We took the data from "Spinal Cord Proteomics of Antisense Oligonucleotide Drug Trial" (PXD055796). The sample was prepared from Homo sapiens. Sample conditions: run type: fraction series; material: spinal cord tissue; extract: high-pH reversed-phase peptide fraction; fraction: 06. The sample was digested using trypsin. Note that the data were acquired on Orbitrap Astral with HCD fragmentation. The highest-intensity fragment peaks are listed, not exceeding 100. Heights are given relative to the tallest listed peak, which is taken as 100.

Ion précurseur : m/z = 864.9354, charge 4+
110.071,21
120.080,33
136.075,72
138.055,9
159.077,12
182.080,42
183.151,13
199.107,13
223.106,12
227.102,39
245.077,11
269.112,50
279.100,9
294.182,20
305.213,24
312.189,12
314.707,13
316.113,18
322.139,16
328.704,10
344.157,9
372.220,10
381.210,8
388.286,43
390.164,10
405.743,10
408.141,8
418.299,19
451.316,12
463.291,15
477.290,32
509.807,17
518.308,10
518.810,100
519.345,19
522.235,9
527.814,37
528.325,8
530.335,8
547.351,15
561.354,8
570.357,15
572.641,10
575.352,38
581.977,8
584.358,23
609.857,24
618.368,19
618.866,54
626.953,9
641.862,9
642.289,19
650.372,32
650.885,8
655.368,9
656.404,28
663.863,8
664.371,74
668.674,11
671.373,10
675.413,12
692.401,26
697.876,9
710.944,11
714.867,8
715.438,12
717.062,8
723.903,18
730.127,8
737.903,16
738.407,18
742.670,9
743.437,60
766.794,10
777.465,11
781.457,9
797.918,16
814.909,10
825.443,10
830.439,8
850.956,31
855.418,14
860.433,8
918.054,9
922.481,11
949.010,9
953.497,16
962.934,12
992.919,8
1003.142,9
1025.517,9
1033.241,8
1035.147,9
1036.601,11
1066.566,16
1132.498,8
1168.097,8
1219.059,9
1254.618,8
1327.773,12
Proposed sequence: [TMTpro]-ITHSPLTIC[Carbamidomethyl]FPEYTGANK[TMTpro]YDEAASY, confident
Formula: C144[13C]14H236N32[15N]4O48S
Monoisotopic mass: 3455.7205 Da
Explained intensity: 57%
Cleavages seen: 12 of 24
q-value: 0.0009
Taxon: Homo sapiens
Cleavage: one end was not made by the enzyme
Order not shown by the fragments: P5-L6, P11-E12, Y13-A23
Fragment annotation: [(182.080, "y1"), (269.112, "y2"), (418.299, "b1"), (519.345, "b2"), (656.404, "b3"), (328.704, "b3(2+)"), (743.437, "b4"), (372.220, "b4(2+)"), (477.290, "b6(2+)"), (527.814, "b7(2+)"), (584.358, "b8(2+)"), (664.371, "b9(2+)"), (737.903, "b10(2+)"), (850.956, "b12(2+)"), (322.139, "y3-H2O"), (1036.601, "b7-H2O"), (518.810, "b7-H2O(2+)"), (575.352, "b8-H2O(2+)"), (655.368, "b9-H2O(2+)"), (715.438, "a4"), (860.433, "p-H2O(4+)"), (159.077, "TG internal"), (199.107, "PE-CO internal"), (227.102, "PE internal"), (245.077, "DE internal"), (279.100, "YD internal"), (294.182, "PLT-H2O internal"), (312.189, "PLT internal"), (316.113, "DEA internal"), (344.157, "TGAN internal"), (390.164, "PEY internal"), (408.141, "YDE internal"), (522.235, "TIC[Carbamidomethyl]F internal"), (547.351, "NK[TMTpro] internal"), (675.413, "GANK[TMTpro] internal"), (825.443, "NK[TMTpro]YD internal"), (110.071, "imm H"), (120.080, "imm F"), (136.075, "imm Y"), (305.213, "intact tag"), (738.407, "b10(2+) iso1")]